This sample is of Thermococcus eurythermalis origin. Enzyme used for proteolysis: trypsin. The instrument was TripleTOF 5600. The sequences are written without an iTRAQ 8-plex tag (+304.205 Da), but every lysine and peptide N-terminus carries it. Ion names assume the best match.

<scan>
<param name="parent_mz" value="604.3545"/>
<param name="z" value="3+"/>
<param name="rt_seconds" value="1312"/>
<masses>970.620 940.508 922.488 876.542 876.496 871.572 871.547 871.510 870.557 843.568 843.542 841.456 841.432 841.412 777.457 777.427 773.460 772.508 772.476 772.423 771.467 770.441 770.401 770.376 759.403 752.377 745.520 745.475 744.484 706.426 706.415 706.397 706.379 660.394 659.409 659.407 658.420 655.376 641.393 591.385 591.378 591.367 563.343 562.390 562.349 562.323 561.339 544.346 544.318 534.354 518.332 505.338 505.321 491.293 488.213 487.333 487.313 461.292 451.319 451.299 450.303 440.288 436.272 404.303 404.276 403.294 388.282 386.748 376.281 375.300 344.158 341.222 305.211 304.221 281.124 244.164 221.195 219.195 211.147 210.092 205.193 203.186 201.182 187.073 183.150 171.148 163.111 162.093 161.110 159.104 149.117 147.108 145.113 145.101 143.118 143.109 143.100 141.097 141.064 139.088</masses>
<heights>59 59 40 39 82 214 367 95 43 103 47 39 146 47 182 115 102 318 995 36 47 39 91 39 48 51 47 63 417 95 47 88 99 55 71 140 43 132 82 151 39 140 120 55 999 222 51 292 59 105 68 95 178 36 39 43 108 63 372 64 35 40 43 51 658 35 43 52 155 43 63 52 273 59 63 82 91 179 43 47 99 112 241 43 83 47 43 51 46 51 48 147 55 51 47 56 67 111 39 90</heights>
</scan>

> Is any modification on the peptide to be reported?
Yes, modified as follows: oxidation on M11.

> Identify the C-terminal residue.
Lysine, K.

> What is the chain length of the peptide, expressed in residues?
It contains 12 residues.

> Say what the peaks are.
[(451.319, "y1 +K"), (655.376, "y3 +GM(ox)"), (770.401, "y4 +D"), (841.432, "y5 +A"), (940.508, "y6 +V"), (404.276, "b1 +V"), (505.321, "b2 +T"), (562.349, "b3 +G"), (659.407, "b4 +P"), (772.476, "b5 +L"), (871.547, "b6 +V"), (970.620, "b7 +V"), (591.378, "y3-CH4SO"), (706.397, "y4-CH4SO"), (752.377, "y4-H2O"), (777.427, "y5-CH4SO"), (876.496, "y6-CH4SO"), (922.488, "y6-H2O"), (487.313, "b2-H2O"), (544.346, "b3-H2O"), (641.393, "b4-H2O"), (376.281, "a1"), (534.354, "a3"), (744.484, "a5"), (843.568, "a6"), (183.150, "int PL-CO"), (187.073, "int AD"), (211.147, "int PL"), (305.211, "intact tag"), (563.343, "b3 M+1"), (745.475, "a5 M+1")]

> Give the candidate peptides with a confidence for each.
VTGPLVVADGM(ox)K - high

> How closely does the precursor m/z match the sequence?
m/z calculated: 604.3567. Resulting error: -3.7 ppm.

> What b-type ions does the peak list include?
b1, b2, b3, b4, b5, b6 and b7.

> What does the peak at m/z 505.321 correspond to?
The peak at m/z 505.321 is the ion b2, which here means the first 2 residues (VT), charge 1+.